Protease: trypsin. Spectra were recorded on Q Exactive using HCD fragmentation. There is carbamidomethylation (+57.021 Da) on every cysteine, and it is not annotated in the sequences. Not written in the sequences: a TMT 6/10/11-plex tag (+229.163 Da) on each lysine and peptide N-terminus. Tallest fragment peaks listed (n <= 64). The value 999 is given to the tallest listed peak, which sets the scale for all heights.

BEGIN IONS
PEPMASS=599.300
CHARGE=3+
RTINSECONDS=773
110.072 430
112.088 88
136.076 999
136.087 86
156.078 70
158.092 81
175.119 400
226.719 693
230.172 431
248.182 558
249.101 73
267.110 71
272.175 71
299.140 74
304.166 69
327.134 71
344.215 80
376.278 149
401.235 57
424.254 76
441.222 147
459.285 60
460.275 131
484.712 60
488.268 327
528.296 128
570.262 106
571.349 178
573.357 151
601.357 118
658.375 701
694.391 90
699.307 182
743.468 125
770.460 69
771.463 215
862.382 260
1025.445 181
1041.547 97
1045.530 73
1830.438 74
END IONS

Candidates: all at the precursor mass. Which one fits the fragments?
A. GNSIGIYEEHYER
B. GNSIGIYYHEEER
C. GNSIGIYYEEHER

The answer is C.

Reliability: 90%
Marked peaks: 110.072 is immonium H | 112.088 is immonium R-NH3 | 136.076 is immonium Y | 158.092 is y1-NH3 | 175.119 is y1 | 230.172 is cleaved tag | 249.101 is internal-EH-H2O | 267.110 is internal-EH | 299.140 is internal-YY-CO | 304.166 is y2 | 327.134 is internal-YY | 401.235 is b2 | 441.222 is y3 | 460.275 is a3 | 488.268 is b3 | 570.262 is y4 | 573.357 is a4 | 601.357 is b4 | 658.375 is b5 | 699.307 is y5 | 743.468 is a6 | 771.463 is b6 | 862.382 is y6 | 1025.445 is y7